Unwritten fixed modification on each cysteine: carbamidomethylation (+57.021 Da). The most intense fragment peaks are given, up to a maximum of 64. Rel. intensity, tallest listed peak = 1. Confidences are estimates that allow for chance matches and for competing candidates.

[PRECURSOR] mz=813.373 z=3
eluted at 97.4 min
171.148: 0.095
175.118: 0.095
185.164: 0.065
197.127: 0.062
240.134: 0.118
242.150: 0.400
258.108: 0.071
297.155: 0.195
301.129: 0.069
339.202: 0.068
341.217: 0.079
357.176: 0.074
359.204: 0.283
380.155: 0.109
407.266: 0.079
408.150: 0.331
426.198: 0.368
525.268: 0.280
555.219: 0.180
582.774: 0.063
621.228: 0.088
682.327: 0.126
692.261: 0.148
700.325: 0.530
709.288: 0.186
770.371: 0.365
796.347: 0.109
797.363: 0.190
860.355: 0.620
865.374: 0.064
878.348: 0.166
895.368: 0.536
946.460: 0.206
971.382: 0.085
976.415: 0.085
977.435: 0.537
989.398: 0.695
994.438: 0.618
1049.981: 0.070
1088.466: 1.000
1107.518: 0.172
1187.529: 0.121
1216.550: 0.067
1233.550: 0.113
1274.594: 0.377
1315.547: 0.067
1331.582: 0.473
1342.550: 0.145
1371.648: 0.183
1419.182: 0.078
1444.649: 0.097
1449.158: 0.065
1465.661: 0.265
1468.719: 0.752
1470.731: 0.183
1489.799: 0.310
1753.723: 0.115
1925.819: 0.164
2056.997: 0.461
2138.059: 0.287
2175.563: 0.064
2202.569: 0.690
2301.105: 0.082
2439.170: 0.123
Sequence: QHQEDAWVIGSVVECPEDSPR
Match probability: 0.99
Modifications: only the fixed ones; Elemental formula: C103H156N30O37S; Calculated mass: 2437.0968 Da; Backbone bonds with an ion: 12 of 20; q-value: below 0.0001; Source protein: Trifunctional purine biosynthetic protein adenosine-3 (Gart, A6JLG8); Precursor neutral mass: 2437.097 Da
Ion assignments: 1088.466 y9+; 989.398 y8+; 860.355 y7+; 994.438 b8+; 895.368 b7+; 700.325 y6+; 1331.582 y12+; 359.204 y3+; 709.288 b6+; 1107.518 b9+; 878.348 b7-NH3+; 692.261 b6-NH3+; 1187.529 y10+; 175.118 y1+; 621.228 b5-NH3+; 971.382 y8-H2O+; 258.108 internal QE; 582.774 b10++

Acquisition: Sample species: Rattus norvegicus. Digestion was done with trypsin. The instrument used was Q Exactive.